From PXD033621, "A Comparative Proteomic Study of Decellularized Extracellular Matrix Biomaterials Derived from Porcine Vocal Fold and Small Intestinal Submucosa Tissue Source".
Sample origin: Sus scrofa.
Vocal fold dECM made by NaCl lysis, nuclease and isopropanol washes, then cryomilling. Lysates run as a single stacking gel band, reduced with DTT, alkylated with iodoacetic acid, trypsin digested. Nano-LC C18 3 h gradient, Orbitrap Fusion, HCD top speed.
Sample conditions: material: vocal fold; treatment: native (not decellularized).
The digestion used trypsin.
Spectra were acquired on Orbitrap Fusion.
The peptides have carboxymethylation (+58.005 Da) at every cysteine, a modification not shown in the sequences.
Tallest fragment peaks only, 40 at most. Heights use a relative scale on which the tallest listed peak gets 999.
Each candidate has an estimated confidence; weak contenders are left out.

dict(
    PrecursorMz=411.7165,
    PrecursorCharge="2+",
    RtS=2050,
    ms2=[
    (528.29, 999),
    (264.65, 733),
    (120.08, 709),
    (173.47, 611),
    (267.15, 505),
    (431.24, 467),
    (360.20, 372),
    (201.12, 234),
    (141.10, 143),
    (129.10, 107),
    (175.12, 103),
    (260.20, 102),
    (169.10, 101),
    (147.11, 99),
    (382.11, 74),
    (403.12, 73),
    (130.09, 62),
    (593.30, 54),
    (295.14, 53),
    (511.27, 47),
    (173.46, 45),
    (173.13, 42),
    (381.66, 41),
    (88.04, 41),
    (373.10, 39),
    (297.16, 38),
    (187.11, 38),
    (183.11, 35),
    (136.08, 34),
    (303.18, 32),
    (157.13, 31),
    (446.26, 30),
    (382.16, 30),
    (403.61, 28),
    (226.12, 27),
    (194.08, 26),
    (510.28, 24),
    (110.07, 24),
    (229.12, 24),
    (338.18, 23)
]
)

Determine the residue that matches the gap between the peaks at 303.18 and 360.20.
Gap: 57.02 | Match: glycine (G) | Residue mass: 57.02

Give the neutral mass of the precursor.
821.418 Da [(m/z − 1.00728) × 2].

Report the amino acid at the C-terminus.
The residue is arginine (R).

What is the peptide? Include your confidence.
FFPAGAGR (99%)

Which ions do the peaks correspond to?
175.12  y1
303.18  y3
360.20  y4
431.24  y5
528.29  y6
264.65  y6^2+
338.18  y7^2+
295.14  b2
511.27  y6-17
267.15  a2
141.10  int PA-28
169.10  int PA
226.12  int PAG
297.16  int PAGA
120.08  imm F

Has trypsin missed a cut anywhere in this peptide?
It has none.

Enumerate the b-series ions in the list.
b2.

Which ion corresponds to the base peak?
m/z 528.29 is due to y6, that is, the last 6 residues (PAGAGR), charge 1+.